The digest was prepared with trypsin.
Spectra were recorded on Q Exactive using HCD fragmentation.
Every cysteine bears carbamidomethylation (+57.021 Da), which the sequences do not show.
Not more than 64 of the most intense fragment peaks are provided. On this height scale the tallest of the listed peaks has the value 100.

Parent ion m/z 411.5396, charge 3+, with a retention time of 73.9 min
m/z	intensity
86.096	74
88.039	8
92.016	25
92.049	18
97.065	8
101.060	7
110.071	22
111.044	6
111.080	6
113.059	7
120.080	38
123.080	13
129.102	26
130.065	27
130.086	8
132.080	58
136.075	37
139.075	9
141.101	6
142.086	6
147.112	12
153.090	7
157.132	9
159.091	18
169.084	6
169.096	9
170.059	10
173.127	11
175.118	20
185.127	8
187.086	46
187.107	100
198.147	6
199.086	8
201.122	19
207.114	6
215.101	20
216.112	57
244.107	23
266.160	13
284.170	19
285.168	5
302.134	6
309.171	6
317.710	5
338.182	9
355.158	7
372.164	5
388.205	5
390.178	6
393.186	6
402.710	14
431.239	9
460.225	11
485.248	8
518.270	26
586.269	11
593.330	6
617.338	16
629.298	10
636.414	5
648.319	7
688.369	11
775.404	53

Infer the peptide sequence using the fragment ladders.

The precursor appears at m/z 411.5396 with charge 3+; its neutral mass is 1231.597 Da.

y fragments, read from the C-terminus, starting with one water and one proton (19.018):
y1 147.112: +128.094 = K
y2 284.170: +137.058 = H
y3 431.239: +147.069 = F
y4 518.270: +87.031 = S
y5 617.338: +99.068 = V
y6 688.369: +71.031 = A
y7 775.404: +87.035 = S
Beyond the last y ion, up to the whole peptide (MH+): 457.20 = a gap, not read here

That gives (457.20 Da)SAVSFHK; these steps do not settle the rest.

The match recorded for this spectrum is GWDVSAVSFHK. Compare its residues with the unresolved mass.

457.20: GWDV, 457.196 by calculation
Peptide mass: 1231.599 Da (calculated).

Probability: 0.99
Identified fragments:
a2	216.112
y7	775.404
immonium F	120.080
y1-18	129.102
y4	518.270
b2	244.107
immonium H	110.071
y2	284.170
immonium W	159.091
y5	617.338
y2-18	266.160
y1	147.112
y6	688.369
y3	431.239
immonium D	88.039
y1-17	130.086
y5^2+	309.171
internal-DVS	302.134
y7^2+	388.205
internal-SFH	372.164